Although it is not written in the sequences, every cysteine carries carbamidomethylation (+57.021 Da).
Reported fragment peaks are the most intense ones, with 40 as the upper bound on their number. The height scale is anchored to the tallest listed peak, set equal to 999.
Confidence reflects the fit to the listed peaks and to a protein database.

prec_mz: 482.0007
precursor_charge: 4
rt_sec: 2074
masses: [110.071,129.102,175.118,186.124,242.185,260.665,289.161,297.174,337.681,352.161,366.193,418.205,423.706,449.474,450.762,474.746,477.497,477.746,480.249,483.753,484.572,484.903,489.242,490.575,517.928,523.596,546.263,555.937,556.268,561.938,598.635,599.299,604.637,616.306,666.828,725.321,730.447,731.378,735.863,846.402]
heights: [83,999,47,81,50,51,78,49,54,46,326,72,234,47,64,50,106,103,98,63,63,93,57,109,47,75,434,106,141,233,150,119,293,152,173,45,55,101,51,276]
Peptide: LKDVHTGNTLN[Deamidated]GKGAENR
How sure: 0.99
Could also be: none found
Monoisotopic mass: 1923.9763 Da
Precursor error: -1.3 ppm
Bond coverage: 15 of 17
Source protein: Elongation factor G (DWX27_15790, A0A3E4KYX4)
Taxon: Bacteroides intestinalis
Measured neutral mass: 1923.974 Da
What each peak is:
110.071,Imm-H
175.118,y(1)
186.124,int(GK)
242.185,b(2)
289.161,y(2)
297.174,b(5)^2
337.681,y(6)^2
352.161,int(DVH)
366.193,y(7)^2
418.205,y(3)
423.706,y(8)^2
474.746,b(9)-H2O^2
477.497,prec-H2O^4
477.746,prec-NH3^4
480.249,y(9)^2
483.753,b(9)^2
489.242,y(4)
490.575,y(14)^3
523.596,y(15)^3
546.263,y(5)
561.938,y(16)^3
604.637,y(17)^3
616.306,y(12)^2
666.828,y(13)^2
731.378,y(7)
846.402,y(8)

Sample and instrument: The proteins were cleaved with trypsin. The instrument in this experiment was Orbitrap Exploris 480; ions were fragmented by HCD.